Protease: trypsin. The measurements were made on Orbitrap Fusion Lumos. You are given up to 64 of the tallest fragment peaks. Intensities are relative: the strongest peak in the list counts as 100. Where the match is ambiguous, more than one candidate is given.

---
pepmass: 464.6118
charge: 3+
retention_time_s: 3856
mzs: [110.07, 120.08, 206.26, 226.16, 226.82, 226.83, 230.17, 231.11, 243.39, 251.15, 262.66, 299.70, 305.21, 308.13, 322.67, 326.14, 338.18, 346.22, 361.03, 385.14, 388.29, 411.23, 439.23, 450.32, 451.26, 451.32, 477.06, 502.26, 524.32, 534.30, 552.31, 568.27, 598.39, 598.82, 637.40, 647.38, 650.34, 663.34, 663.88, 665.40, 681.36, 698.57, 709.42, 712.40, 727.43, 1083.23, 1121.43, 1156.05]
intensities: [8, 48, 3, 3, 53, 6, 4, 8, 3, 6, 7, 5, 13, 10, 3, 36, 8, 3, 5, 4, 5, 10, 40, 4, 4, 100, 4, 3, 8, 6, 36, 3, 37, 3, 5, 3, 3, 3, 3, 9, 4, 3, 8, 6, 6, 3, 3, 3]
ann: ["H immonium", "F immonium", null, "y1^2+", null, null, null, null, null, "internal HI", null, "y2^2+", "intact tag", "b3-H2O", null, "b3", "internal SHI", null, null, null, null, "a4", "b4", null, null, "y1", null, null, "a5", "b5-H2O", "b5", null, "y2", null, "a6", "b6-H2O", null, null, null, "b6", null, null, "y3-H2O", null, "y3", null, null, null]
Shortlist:
  TSHILIEFK[+304.2071]: 0.99
PTMs: a TMTpro tag on K9; Monoisotopic mass: 1390.8145 Da; Error: -0.7 ppm; Bond coverage: 6 of 8; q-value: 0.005; Protein: peptidylprolyl isomerase (ppiD, Q6MRQ5); Protein positions: 125-133; Precursor neutral mass: 1390.814 Da